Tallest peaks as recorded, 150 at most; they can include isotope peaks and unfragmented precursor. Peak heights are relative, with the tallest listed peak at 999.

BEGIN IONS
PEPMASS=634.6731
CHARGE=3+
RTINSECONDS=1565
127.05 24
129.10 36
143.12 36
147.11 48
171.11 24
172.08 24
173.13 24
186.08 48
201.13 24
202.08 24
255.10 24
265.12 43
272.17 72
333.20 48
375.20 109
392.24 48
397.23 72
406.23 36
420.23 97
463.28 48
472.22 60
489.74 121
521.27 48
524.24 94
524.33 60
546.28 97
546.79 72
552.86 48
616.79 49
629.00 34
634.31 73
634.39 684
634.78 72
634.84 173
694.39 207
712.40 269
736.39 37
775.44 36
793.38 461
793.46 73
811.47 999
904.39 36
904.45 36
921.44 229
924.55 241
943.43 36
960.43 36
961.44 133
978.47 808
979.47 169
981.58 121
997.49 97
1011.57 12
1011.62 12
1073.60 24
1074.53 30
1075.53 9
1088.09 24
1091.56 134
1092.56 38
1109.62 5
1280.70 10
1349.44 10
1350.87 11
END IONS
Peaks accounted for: 147.11 is y1+ +K, 333.20 is y2+ +W, 420.23 is y3+ +S, 521.27 is y4+ +T, 793.38 is y7+ +GNT, 921.44 is y8+ +Q, 978.47 is y9+ +G, 489.74 is y9++, 1091.56 is y10+ +I, 546.28 is y10++, 524.33 is b6+, 712.40 is b8+ +ST, 811.47 is b9+ +V, 406.23 is b9++, 924.55 is b10+ +I, 981.58 is b11+ +G, 1109.62 is b12+ +Q, 1280.70 is b14+ +GN, 129.10 is y1-H2O+, 961.44 is y9-NH3+, 1074.53 is y10-NH3+, 694.39 is b8-H2O+, 793.46 is b9-H2O+, 397.23 is b9-H2O++, 629.00 is prec-NH3+++, 143.12 is int AV-CO, 171.11 is int AV, 979.47 is y9+ iso1, 1075.53 is y10-NH3+ iso1, 1092.56 is y10+ iso1
Possible peptides:
  KGPAVASTVIGQGNTTSWK (99%)
Modified residues: none
Elemental formula: C83H136N24O27
Mass error: -1.7 ppm
Backbone bonds with an ion: 11 of 18
Order taken from the database: K1-A6, S7-T8, G13-N14

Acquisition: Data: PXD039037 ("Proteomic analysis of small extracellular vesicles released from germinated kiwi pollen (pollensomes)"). Derived from Actinidia chinensis. The sample: material: extracellular vesicles from pollen; treatment: germinated pollen; medium: germination medium (10% sucrose, boric acid, calcium nitrate). Proteolysis: trypsin. Spectra were acquired on TripleTOF 6600.